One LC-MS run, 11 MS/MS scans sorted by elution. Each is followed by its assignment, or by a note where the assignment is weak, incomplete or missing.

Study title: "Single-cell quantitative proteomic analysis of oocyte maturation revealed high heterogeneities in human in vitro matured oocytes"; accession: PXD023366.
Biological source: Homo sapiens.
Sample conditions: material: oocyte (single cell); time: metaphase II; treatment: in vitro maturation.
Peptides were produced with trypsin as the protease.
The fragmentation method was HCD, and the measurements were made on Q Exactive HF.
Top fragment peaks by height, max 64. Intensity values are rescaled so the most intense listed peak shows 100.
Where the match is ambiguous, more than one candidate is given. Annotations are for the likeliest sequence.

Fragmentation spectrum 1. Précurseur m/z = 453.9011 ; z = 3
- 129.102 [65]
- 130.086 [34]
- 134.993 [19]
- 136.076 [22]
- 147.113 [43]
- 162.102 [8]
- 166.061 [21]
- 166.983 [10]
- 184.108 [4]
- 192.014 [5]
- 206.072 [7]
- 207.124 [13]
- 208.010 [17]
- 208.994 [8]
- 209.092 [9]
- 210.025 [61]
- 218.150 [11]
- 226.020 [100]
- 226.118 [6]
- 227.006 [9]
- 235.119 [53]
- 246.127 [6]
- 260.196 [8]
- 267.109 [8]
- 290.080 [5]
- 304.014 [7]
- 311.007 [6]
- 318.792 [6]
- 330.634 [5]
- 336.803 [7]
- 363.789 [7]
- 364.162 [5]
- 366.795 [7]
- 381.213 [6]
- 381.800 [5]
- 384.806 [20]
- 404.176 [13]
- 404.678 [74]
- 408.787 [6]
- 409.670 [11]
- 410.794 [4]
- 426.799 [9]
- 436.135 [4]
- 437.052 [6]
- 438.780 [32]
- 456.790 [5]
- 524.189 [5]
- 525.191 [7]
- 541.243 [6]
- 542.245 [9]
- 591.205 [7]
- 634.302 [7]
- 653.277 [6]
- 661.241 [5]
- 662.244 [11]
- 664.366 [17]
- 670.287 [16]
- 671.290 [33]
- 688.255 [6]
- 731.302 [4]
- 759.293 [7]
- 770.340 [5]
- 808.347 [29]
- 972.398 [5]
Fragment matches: nothing assigned
Best match: no reliable match

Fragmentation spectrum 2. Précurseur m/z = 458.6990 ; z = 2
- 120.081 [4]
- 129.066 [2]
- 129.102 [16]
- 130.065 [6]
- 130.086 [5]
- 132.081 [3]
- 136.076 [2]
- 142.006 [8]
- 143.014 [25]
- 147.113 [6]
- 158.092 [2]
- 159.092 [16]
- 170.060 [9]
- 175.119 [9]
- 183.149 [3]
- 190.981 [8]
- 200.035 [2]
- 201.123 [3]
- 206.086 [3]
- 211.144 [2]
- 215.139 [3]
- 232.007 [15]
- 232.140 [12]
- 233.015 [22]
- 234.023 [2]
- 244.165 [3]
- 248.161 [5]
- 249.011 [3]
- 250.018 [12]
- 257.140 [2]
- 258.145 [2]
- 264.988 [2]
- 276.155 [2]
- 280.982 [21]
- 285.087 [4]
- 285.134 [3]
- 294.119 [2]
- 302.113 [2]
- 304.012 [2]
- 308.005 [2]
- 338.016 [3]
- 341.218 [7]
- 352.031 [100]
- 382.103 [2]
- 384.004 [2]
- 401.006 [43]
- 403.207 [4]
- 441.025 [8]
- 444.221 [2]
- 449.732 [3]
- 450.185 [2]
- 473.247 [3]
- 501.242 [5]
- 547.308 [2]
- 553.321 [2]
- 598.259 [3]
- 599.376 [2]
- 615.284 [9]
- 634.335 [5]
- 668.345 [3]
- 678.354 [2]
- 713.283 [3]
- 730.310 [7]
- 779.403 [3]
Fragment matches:
- 175.119: y1 +R
- 232.140: y2 +G
- 444.221: y4 +PD
- 501.242: y5 +G
- 615.284: y6 +N
- 730.310: y7 +D
- 302.113: b2 +WD
- 158.092: y1-17
- 598.259: y6-17
- 713.283: y7-17
- 450.185: p-17^2
- 159.092: imm W
Best match: WDNGPDGR (prob. 0.99)
Calculated mass: 915.3835 Da | Backbone bonds with an ion: 6 of 7 | Taxon: Homo sapiens | Order taken from the database: P5-D6

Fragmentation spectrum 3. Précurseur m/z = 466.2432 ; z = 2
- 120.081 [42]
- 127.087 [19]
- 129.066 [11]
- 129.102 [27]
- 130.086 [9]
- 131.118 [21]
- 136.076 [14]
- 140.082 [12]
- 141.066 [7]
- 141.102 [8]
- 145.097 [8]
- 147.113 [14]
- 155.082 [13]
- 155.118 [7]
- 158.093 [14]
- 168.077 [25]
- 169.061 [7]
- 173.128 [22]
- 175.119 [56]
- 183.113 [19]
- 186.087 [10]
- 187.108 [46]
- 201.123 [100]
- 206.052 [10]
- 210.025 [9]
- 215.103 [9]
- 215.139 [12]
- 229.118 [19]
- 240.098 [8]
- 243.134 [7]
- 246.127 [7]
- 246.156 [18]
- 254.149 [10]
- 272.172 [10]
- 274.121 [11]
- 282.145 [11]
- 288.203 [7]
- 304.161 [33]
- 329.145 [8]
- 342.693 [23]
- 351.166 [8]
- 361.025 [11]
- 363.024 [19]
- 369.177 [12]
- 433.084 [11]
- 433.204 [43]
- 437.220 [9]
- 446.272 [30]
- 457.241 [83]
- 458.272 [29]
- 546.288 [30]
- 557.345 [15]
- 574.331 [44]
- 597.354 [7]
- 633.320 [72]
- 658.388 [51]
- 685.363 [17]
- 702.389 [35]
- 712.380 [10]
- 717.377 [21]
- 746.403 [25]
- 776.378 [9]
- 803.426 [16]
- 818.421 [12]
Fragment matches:
- 175.119: y1 +R
- 304.161: y2 +E
- 433.204: y3 +E
- 546.288: y4 +L
- 633.320: y5 +S
- 746.403: y6 +L
- 803.426: y7 +G
- 186.087: b2 +QG
- 168.077: b2-18
- 169.061: b2-17
- 282.145: b3-17
- 369.177: b4-17
- 158.093: a2
- 457.241: p-18^2
Best match: QGLSLEER (prob. 0.90)
Calculated mass: 930.4771 Da | Backbone bonds with an ion: 7 of 7 | Taxon: Homo sapiens | Order taken from the database: none

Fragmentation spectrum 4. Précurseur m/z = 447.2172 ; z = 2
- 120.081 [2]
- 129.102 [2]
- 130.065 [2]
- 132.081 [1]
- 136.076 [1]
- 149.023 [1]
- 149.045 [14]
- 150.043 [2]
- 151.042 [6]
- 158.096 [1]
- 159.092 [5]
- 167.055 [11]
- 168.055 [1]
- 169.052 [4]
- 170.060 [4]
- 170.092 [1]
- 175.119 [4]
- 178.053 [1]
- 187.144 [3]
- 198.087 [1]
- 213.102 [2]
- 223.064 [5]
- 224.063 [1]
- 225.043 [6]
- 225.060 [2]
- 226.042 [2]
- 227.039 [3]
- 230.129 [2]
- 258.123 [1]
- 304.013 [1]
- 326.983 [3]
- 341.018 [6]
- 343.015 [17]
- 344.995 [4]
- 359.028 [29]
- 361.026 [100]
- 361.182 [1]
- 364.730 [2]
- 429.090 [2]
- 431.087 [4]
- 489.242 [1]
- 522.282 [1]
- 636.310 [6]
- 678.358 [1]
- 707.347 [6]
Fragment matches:
- 175.119: y1 +R
- 361.182: y3 +GE
- 489.242: y4 +Q
- 636.310: y5 +F
- 707.347: y6 +A
- 258.123: b2 +WA
- 230.129: a2
- 120.081: imm F
- 159.092: imm W
Best match: WAFQGER (prob. 0.90)
Calculated mass: 892.4192 Da | Backbone bonds with an ion: 5 of 6 | Taxon: Homo sapiens | Order taken from the database: G5-E6

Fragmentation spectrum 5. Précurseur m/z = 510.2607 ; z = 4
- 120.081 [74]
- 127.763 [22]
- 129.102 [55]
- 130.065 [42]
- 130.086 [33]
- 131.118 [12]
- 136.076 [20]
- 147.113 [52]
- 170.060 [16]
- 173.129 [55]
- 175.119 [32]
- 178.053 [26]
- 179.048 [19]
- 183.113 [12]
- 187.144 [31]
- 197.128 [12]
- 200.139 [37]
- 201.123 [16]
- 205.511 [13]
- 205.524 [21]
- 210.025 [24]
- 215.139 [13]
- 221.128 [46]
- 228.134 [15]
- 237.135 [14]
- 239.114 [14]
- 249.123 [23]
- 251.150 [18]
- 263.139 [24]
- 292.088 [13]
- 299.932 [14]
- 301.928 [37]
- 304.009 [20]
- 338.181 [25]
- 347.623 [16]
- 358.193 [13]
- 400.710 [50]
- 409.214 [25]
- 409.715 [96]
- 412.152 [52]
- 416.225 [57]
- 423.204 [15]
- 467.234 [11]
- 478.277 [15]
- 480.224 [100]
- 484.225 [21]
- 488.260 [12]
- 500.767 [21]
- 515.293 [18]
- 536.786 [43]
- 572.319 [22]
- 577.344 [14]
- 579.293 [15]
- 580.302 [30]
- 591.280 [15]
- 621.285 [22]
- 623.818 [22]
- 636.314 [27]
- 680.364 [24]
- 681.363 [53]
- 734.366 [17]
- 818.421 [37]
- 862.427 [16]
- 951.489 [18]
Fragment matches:
- 175.119: y1 +R
- 484.225: y4 +HGD
- 621.285: y5 +H
- 734.366: y6 +L
- 862.427: y7 +Q
- 488.260: y8^2 +I
- 536.786: y9^2 +P
- 358.193: y9^3
- 580.302: y10^2 +S
- 623.818: y11^2 +S
- 249.123: b2 +TF
- 423.204: y7-17^2
- 221.128: a2
- 120.081: imm F
Best match: TFVNGSSVSSPIQLHHGDR (prob. 0.99)
Calculated mass: 2037.0028 Da | Backbone bonds with an ion: 10 of 18 | Taxon: Homo sapiens | Order taken from the database: T1-F2, V3-V8, H16-D18

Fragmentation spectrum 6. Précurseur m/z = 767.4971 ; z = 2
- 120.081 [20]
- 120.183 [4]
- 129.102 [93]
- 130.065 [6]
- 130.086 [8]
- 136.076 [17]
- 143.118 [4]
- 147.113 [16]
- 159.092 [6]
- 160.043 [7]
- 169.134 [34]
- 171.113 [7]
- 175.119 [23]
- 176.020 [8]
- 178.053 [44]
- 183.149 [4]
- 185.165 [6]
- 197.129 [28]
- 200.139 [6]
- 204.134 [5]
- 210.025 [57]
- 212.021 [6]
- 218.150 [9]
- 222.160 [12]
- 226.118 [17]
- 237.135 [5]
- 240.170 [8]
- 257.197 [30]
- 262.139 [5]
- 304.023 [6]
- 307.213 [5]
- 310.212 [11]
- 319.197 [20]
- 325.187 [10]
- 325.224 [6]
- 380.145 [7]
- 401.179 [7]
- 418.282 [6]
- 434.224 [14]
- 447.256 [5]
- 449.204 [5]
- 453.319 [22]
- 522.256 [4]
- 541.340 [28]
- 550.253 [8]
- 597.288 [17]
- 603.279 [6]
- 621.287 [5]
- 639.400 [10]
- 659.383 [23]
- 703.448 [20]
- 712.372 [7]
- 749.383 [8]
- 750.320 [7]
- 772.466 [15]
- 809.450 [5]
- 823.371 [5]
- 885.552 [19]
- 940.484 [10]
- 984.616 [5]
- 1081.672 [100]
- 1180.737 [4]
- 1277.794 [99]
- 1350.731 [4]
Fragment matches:
- 175.119: y1 +R
- 659.383: y6
- 772.466: y7 +L
- 885.552: y8 +L
- 984.616: y9 +V
- 1081.672: y10 +P
- 541.340: y10^2
- 1180.737: y11 +V
- 1277.794: y12 +P
- 639.400: y12^2
- 703.448: y13^2 +K
- 257.197: b2 +KK
- 453.319: b4 +PV
- 240.170: b2-17
- 310.212: int. PVL
- 325.224: int. KPV
Best match: KKPVPVLLGSLLNR (prob. 0.99)
Calculated mass: 1532.9766 Da | Backbone bonds with an ion: 9 of 13 | Taxon: Homo sapiens | Order taken from the database: G9-N13

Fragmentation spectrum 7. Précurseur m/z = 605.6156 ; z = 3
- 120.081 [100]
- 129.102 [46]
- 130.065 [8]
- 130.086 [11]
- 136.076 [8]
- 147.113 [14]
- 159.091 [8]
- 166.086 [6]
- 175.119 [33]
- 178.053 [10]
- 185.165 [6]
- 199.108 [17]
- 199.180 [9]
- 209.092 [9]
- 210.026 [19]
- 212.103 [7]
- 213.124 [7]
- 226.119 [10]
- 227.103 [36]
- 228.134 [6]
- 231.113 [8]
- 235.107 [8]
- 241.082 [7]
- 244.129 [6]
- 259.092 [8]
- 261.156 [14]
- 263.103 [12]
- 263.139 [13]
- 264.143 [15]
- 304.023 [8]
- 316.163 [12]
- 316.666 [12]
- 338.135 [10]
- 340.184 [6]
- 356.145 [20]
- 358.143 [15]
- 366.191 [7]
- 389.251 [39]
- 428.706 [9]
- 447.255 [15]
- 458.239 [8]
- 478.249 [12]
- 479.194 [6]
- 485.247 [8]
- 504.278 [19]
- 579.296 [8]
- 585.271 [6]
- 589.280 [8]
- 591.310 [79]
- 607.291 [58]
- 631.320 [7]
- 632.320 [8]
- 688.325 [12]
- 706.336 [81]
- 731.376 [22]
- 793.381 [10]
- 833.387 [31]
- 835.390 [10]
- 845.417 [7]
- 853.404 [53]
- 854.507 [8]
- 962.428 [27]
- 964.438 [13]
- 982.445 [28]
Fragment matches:
- 175.119: y1 +R
- 389.251: y3 +TL
- 504.278: y4 +D
- 591.310: y5 +S
- 706.336: y6 +D
- 853.404: y7 +F
- 982.445: y8 +E
- 478.249: b4
- 607.291: b5 +E
- 833.387: b7 +PE
- 962.428: b8 +E
- 244.129: y4-17^2
- 688.325: y6-18
- 835.390: y7-18
- 964.438: y8-18
- 231.113: b4-17^2
- 589.280: b5-18
- 579.296: a5
- 199.108: int. EP-28
- 209.092: int. EP-18
- 227.103: int. EP
- 235.107: int. FD-28
- 241.082: int. EE-18
- 259.092: int. EE
- 263.103: int. FD
- 338.135: int. EPE-18
- 356.145: int. EPE
- 358.143: int. MEP
- 479.194: int. FAME
- 120.081: imm F
Best match: KFAMEPEEFDSDTLR (prob. 0.99)
Calculated mass: 1813.8193 Da | Backbone bonds with an ion: 9 of 14 | Taxon: Homo sapiens | Order taken from the database: K1-M4, P6-E7, T13-L14

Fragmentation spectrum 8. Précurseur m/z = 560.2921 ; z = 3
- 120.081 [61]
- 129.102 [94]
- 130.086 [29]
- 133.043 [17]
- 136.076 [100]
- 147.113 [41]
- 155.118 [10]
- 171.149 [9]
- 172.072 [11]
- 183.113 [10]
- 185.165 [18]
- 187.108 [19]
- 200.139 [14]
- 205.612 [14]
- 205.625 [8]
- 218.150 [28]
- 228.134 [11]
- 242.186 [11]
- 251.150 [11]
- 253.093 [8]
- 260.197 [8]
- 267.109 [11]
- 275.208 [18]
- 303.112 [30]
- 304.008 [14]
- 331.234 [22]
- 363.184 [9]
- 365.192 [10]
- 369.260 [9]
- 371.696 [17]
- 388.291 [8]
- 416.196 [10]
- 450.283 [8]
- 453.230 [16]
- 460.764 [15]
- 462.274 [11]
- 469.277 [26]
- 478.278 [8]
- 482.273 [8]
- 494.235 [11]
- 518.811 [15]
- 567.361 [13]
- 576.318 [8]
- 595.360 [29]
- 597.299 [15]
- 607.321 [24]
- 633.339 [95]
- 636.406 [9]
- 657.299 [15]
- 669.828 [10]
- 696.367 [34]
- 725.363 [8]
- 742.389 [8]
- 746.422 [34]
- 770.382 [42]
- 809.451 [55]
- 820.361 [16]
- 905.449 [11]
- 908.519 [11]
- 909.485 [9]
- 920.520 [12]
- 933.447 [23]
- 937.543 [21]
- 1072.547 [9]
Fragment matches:
- 147.113: y1 +K
- 218.150: y2 +A
- 331.234: y3 +L
- 462.274: y4 +M
- 576.318: y5 +N
- 633.339: y6 +G
- 746.422: y7 +L
- 909.485: y8 +Y
- 1072.547: y9 +Y
- 669.828: y11^2 +HE
- 228.134: b2 +IN
- 478.278: b4 +IH
- 607.321: b5 +E
- 770.382: b6 +Y
- 933.447: b7 +Y
- 129.102: y1-18
- 130.086: y1-17
- 200.139: a2
- 450.283: a4
- 742.389: a6
- 905.449: a7
- 303.112: int. GNM
- 365.192: int. NIH
- 416.196: int. LGNM
- 494.235: int. NIHE
- 136.076: imm Y
Best match: INIHEYYLGNMLAK (prob. 0.99)
Calculated mass: 1677.8549 Da | Backbone bonds with an ion: 12 of 13 | Taxon: Homo sapiens | Order taken from the database: I1-N2
Likely also present: LVRPEVDVM[Oxidation]C[Carbamidomethyl]TAFHDNEETFLKK/5 at m/z 559.68, with y2 275.208, b3 369.260, y3 388.291, b5 595.360, y5 636.406, b7 809.451, b8 908.519

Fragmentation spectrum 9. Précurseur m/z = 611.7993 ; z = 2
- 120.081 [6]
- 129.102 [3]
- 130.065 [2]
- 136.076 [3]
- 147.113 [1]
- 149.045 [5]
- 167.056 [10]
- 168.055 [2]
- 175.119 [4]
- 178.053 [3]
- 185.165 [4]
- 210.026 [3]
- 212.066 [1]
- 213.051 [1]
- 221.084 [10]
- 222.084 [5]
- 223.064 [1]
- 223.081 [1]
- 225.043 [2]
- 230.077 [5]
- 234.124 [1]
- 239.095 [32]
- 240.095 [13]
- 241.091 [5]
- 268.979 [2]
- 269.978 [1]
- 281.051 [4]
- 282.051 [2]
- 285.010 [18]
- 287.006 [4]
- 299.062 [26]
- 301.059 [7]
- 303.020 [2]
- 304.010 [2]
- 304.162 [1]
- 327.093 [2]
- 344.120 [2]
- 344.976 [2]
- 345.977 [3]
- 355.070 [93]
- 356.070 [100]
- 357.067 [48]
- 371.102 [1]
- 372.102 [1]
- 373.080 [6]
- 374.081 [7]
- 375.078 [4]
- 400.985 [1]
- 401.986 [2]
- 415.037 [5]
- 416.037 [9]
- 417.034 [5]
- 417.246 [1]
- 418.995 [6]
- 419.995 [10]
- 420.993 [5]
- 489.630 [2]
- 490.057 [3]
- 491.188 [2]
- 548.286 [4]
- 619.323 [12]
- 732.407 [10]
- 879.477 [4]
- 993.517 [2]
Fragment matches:
- 175.119: y1 +R
- 304.162: y2 +E
- 417.246: y3 +L
- 548.286: y4 +M
- 619.323: y5 +A
- 732.407: y6 +L
- 879.477: y7 +F
- 993.517: y8 +N
- 230.077: b2 +DN
- 344.120: b3 +N
- 491.188: b4 +F
- 212.066: b2-18
- 213.051: b2-17
- 327.093: b3-17
- 120.081: imm F
Best match: DNNFLAMLER (prob. 0.90)
Calculated mass: 1221.5812 Da | Backbone bonds with an ion: 8 of 9 | Taxon: Homo sapiens | Order taken from the database: D1-N2

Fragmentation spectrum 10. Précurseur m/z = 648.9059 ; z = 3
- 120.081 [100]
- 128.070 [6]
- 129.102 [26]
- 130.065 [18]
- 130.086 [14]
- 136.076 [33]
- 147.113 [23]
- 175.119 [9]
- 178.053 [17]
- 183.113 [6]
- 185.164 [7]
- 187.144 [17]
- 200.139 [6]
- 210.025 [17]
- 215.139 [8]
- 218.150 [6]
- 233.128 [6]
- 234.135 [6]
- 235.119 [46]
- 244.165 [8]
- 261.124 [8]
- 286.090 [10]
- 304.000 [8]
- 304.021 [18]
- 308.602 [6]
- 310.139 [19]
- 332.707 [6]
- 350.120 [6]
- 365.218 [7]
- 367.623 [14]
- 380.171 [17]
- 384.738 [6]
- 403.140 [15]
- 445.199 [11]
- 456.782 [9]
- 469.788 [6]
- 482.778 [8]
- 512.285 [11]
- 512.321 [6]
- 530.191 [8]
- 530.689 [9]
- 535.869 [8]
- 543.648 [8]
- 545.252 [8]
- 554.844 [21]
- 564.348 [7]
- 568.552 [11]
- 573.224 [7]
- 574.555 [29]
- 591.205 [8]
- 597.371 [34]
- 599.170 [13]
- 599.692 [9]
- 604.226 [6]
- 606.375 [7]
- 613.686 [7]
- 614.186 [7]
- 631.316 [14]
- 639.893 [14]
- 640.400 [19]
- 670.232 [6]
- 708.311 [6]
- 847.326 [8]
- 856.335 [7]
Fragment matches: nothing assigned
Best match: unknown

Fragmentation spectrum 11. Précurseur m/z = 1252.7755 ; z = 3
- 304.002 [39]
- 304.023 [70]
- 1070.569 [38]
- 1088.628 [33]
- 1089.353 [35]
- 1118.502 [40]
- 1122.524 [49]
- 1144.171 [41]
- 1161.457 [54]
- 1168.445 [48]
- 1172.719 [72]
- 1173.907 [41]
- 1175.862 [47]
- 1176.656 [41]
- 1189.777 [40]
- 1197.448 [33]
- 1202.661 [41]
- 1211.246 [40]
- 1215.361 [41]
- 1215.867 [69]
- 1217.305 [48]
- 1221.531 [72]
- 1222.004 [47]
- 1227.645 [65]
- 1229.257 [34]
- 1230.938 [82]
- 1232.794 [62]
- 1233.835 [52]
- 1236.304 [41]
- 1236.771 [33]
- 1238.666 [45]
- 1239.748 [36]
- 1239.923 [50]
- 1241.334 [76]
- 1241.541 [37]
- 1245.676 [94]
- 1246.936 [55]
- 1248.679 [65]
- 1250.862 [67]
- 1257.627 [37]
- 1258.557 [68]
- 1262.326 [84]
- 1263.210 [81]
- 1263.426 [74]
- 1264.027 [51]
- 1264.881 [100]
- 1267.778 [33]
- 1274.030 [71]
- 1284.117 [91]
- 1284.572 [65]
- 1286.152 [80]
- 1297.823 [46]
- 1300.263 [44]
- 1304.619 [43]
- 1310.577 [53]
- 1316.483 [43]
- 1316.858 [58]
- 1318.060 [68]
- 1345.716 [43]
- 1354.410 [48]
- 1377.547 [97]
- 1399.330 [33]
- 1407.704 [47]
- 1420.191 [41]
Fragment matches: nothing assigned
Best match: unidentified